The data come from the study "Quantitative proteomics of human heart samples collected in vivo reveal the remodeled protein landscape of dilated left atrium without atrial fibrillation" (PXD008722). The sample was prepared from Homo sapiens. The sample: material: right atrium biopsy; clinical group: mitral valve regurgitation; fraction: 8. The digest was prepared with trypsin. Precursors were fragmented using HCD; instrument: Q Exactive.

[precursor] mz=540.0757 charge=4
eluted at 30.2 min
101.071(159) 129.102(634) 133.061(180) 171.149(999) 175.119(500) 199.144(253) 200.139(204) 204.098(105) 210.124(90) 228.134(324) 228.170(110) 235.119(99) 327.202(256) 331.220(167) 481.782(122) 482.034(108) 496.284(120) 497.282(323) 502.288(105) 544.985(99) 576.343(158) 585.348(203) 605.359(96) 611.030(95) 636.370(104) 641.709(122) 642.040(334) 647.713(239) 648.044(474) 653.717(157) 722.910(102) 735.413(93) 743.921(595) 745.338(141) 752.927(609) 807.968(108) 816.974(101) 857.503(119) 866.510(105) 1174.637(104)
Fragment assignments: y1+ +R 175.119 | y2+ +R 331.220 | y9++ 585.348 | y12++ +PHT 752.927 | y12+++ 502.288 | y13++ +K 816.974 | y13+++ 544.985 | y14++ +V 866.510 | y15+++ +V 611.030 | y16+++ +Q 653.717 | b2+ +VV 199.144 | b3+ +Q 327.202 | y9-H2O++ 576.343 | y12-H2O++ 743.921 | y13-H2O++ 807.968 | y14-H2O++ 857.503 | a2+ 171.149 | int. VQ-CO 200.139 | int. VQ 228.134 | int. VK 228.170 | int. PH 235.119 | imm Q 101.071
Assignment: VVQVVKPHTPLIRFPDRR (confidence 0.90)
Modified residues: none
Elemental formula: C99H165N31O23
Monoisotopic mass: 2156.2695 Da
Error: +2.0 ppm
Explained intensity: 61%
Protein match: Alpha-ketoglutarate dehydrogenase component 4 (KGD4, P82909)
Organism: Homo sapiens
Measured neutral mass: 2156.274 Da
Order not shown by the fragments: P7-T9, P10-D16